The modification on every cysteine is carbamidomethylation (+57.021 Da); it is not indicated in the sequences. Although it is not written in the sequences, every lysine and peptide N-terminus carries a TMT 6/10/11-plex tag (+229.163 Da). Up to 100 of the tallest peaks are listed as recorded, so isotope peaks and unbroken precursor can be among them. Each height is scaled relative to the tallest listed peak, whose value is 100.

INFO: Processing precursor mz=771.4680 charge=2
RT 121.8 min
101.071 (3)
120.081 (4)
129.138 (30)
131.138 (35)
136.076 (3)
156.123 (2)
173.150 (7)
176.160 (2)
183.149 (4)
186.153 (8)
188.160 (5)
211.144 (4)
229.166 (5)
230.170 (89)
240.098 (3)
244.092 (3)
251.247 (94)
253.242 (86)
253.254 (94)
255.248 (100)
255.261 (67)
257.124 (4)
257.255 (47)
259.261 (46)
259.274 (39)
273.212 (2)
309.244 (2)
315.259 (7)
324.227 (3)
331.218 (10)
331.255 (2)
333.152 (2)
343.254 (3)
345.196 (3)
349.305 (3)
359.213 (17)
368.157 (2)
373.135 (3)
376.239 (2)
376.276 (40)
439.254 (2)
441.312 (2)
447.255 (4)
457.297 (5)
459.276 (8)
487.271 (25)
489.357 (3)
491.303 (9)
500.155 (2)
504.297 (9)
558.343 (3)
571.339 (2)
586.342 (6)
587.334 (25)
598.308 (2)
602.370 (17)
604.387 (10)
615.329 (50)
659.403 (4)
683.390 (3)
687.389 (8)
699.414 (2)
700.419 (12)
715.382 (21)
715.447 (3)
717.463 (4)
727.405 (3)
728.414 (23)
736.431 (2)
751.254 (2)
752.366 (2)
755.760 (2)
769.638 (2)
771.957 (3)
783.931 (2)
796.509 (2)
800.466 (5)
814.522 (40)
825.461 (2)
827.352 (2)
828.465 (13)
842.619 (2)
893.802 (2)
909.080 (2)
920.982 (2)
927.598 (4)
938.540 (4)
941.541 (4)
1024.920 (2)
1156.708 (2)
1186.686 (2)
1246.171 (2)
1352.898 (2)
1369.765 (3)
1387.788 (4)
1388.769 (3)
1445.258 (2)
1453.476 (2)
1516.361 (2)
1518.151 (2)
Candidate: EQQLPLLDK
Estimated probability: 99%
Theoretical neutral mass: 1540.9230 Da; Matched intensity: 35%; Bond coverage: 8 of 8; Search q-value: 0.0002; Organism: Mytilus galloprovincialis; Observed mass: 1540.921 Da; Order taken from the database: none
Peak identities:
376.276  y1
491.303  y2
604.387  y3
717.463  y4
814.522  y5
927.598  y6
359.213  b1
487.271  b2
615.329  b3
728.414  b4
825.461  b5
938.540  b6
796.509  y5-H2O
598.308  b3-NH3
331.218  a1
459.276  a2
587.334  a3
700.419  a4
324.227  internal LPL
439.254  internal PLLD
101.071  imm Q
230.170  tag ion
129.138  reporter
131.138  reporter

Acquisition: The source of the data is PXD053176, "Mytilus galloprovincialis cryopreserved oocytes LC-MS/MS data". The analysed material came from Mytilus galloprovincialis. Recorded for this sample: material: oocytes; multiplexed conditions: seawater control, DMSO 1.5 M, ethylene glycol 1.5 M, each cryoprotectant with flash freezing or monitored slow freezing; fraction: 3. Cleaved with trypsin. The experiment used LTQ Orbitrap Elite as its mass spectrometer.